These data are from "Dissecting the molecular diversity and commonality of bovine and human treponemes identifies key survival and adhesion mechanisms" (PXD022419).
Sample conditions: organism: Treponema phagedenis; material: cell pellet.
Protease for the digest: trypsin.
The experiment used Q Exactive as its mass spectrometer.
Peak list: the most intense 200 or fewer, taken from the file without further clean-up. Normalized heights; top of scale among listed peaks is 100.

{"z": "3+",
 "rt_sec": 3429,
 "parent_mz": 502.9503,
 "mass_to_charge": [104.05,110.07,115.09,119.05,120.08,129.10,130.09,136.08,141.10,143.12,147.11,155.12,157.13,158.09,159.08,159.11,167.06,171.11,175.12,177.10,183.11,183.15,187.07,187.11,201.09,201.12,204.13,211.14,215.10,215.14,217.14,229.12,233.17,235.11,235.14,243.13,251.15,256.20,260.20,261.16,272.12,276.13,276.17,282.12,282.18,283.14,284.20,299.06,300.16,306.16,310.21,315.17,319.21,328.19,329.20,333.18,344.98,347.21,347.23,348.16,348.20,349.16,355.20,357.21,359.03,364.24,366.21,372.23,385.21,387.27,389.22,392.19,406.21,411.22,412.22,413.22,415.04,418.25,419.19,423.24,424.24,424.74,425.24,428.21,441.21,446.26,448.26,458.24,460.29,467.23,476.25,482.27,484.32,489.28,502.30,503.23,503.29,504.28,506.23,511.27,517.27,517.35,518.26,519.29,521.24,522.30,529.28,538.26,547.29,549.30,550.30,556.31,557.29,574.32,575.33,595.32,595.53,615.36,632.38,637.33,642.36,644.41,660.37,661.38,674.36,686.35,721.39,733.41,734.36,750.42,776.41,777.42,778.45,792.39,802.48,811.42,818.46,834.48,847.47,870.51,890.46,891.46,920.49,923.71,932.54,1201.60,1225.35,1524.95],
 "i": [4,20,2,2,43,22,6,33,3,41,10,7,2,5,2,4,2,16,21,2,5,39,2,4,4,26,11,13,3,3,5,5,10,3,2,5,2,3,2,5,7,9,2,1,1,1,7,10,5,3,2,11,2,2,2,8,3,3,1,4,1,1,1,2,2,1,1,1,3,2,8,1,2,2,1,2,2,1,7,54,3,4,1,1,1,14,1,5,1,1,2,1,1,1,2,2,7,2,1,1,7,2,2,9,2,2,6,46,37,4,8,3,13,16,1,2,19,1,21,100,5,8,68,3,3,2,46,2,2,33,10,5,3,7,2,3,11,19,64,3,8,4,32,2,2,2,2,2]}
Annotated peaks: 175.12 y1 +R, 423.24 y3 +FT, 538.26 y4 +D, 637.33 y5 +V, 750.42 y6 +I, 847.47 y7 +P, 276.17 b2 +KF, 347.21 b3 +A, 476.25 b4 +E, 547.29 b5 +A, 660.37 b6 +I, 870.51 b8 +PI, 158.09 y1-NH3, 406.21 y3-NH3, 521.24 y4-NH3, 329.20 b3-H2O, 458.24 b4-H2O, 529.28 b5-H2O, 642.36 b6-H2O, 319.21 a3, 519.29 a5, 632.38 a6, 183.15 int IP-CO, 187.11 int VD-CO, 201.09 int AE, 211.14 int IP, 215.10 int VD, 272.12 int AEA, 282.18 int AIP, 310.21 int PIV, 328.19 int IVD, 348.16 int FAE, 385.21 int AEAI, 411.22 int EAIP, 419.19 int FAEA, 425.24 int PIVD, 120.08 immonium F, 349.16 int FAE iso1, 412.22 int EAIP iso1, 424.24 y3 iso1, 661.38 b6 iso1
Sequences that fit:
1. KFAEAIPIVDFTR [0.99]
Formula: C71H111N17O19 | Error: +3.2 ppm | Explained intensity: 49% | Cleavages seen: 10 of 12 | Source protein: Uncharacterized protein (FUT82_12870, A0A0B7GZW9) | Protein positions: 302-314 | Observed mass: 1505.829 Da | Residues whose order the peaks leave open: K1-F2, F11-T12